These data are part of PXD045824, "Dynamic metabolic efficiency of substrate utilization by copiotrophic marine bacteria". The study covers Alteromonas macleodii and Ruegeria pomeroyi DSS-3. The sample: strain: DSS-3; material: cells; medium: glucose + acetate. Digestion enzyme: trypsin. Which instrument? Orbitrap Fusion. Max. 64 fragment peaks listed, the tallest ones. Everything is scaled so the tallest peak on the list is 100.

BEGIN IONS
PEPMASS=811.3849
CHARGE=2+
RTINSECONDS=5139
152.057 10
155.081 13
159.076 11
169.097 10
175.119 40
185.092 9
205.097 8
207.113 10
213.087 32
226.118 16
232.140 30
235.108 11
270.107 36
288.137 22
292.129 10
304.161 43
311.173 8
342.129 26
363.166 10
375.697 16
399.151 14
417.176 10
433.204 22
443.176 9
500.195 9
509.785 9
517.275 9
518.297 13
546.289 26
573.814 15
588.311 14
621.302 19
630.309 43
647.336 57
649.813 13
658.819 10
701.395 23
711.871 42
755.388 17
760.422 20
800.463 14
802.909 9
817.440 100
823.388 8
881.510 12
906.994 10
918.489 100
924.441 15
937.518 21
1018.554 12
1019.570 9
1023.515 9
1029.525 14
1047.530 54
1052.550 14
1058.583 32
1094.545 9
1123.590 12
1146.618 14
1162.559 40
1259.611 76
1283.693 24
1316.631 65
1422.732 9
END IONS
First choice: ASFGPDETGLTLEER
Match confidence: 99%
PTMs: none
Elemental formula: C69H108N18O27
Calculated monoisotopic mass: 1620.7631 Da
Precursor mass error: -4.9 ppm
Matched intensity: 68%
Protein match: Peptidoglycan-binding protein, putative (SPO3617, Q5LME6)
Taxon: Ruegeria pomeroyi
Observed mass: 1620.755 Da
Order not shown by the fragments: A1-S2
Fragment matches: 175.12 [y1] | 304.16 [y2] | 433.20 [y3] | 546.29 [y4] | 647.34 [y5] | 760.42 [y6] | 817.44 [y7] | 918.49 [y8] | 1047.53 [y9] | 1162.56 [y10] | 1259.61 [y11] | 630.31 [y11++] | 1316.63 [y12] | 658.82 [y12++] | 159.08 [b2] | 363.17 [b4] | 1029.53 [y9-H2O] | 621.30 [y11-H2O++] | 649.81 [y12-H2O++] | 288.14 [b3-H2O] | 155.08 [int GP] | 185.09 [int PD-CO] | 205.10 [int FG] | 207.11 [int SF-CO] | 213.09 [int PD] | 235.11 [int SF] | 270.11 [int GPD] | 292.13 [int SFG] | 342.13 [int PDE] | 399.15 [int GPDE] | 417.18 [int FGPD] | 443.18 [int PDET] | 500.20 [int PDETG]